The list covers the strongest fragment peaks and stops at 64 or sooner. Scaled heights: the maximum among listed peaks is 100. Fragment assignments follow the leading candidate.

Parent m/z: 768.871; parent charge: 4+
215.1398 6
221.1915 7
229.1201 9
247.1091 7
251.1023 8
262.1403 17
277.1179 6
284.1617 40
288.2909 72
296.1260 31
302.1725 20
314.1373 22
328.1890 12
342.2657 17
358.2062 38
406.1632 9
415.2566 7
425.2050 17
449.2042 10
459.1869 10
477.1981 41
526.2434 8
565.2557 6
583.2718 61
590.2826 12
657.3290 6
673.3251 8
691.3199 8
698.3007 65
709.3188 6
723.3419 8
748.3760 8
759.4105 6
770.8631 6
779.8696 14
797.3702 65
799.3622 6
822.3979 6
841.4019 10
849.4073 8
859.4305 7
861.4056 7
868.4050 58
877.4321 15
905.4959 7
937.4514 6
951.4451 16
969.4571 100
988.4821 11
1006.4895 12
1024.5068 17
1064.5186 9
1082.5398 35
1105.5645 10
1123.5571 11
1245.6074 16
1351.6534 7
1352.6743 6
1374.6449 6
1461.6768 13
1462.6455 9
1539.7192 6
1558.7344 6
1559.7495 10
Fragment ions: {"262.1403": "y2", "425.2050": "y3", "583.2718": "y5", "698.3007": "y6", "797.3702": "y7", "868.4050": "y8", "969.4571": "y9", "1082.5398": "y10", "1245.6074": "y11", "1374.6449": "y12", "1461.6768": "y13", "1558.7344": "y14", "779.8696": "y14^2+", "861.4056": "y15^2+", "302.1725": "b3", "415.2566": "b4", "877.4321": "b8", "1024.5068": "b9", "1123.5571": "b10", "565.2557": "y5-18", "951.4451": "y9-18", "1064.5186": "y10-18", "770.8631": "y14-18^2+", "284.1617": "b3-18", "859.4305": "b8-18", "1006.4895": "b9-18", "1105.5645": "b10-18", "215.1398": "int(TL)", "229.1201": "int(LD)", "277.1179": "int(FE)", "296.1260": "int(PSE-18)", "314.1373": "int(PSE)", "328.1890": "int(VLD)", "406.1632": "int(FEE)", "477.1981": "int(YPSE)", "590.2826": "int(PSEYI)", "1559.7495": "y14 M+1"}
Ranked matches:
#1 STLLGFEEFVLDYPSEYITAVDGTYDK 99%
Elemental formula: C142H206N28O48 | Calculated monoisotopic mass: 3071.4539 Da | Matched intensity: 72% | Bonds covered: 18 of 26 | Neutral mass: 3071.455 Da | Order not fixed by the main ion series: S1-L3, G5-E8, L11-D12, G23-T24, D26-K27

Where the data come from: Sample details: organism: Arabidopsis thaliana; strain: Columbia; material: submerged culture medium; genotype: wild type; medium: B5 liquid medium with 1% sucrose; extract: Lys-C/trypsin digest. The protein sample was treated with trypsin for digestion. The measurements used Q Exactive as the mass spectrometer and HCD for fragmentation.